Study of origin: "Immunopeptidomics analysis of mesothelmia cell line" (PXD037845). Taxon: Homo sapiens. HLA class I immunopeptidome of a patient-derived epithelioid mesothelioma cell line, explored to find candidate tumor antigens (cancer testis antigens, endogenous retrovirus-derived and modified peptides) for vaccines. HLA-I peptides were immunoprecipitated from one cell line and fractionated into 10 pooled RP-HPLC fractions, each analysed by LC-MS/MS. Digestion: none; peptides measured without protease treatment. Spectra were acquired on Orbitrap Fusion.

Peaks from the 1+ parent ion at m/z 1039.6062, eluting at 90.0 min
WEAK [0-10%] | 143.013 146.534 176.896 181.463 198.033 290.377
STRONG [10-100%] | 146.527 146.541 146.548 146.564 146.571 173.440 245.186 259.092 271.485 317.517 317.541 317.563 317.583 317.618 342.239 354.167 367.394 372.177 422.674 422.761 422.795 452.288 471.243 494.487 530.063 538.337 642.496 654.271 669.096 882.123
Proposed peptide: EELVVQPLL
Confidence: 99%
Other candidates: none found
Formula: C48H82N10O15
Theoretical neutral mass: 1038.5961 Da
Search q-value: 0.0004
Organism: Homo sapiens
Neutral mass: 1038.599 Da
Order taken from the database: V5-Q6
Labelled peaks:
372.177  b3
259.092  b2
452.288  y4-H2O
342.239  y3
245.186  y2
471.243  b4